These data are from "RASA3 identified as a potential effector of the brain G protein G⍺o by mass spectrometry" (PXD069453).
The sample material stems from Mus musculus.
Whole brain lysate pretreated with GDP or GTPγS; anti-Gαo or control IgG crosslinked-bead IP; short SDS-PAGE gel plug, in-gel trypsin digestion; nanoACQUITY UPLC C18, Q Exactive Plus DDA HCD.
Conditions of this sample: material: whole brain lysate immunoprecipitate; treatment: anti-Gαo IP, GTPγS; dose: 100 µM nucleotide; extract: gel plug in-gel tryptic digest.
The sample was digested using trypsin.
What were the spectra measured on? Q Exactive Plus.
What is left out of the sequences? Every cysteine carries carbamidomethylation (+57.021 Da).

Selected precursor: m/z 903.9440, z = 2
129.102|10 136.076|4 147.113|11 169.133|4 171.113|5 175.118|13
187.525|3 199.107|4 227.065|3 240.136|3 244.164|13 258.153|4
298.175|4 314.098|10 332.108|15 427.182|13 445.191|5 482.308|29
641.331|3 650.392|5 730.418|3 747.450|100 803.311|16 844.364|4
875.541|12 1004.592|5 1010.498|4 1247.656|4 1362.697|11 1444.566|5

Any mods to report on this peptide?
Yes, acetylation on the N-terminus.

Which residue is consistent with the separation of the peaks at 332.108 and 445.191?
A residue mass of 113.084, that of leucine or isoleucine (L/I), matches the observed gap of 113.083.

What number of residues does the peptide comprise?
16 residues in total.

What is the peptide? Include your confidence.
(ac)-SDSLDNEEKPPAPPLR
Estimated confidence: 0.99

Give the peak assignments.
175.118: y1
227.065: b2-H2O
314.098: b3-H2O
332.108: b3
427.182: b4-H2O
445.191: b4
482.308: y4
650.392: y6
730.418: y7-NH3
747.450: y7
803.311: b7
875.541: y8
1004.592: y9
1362.697: y12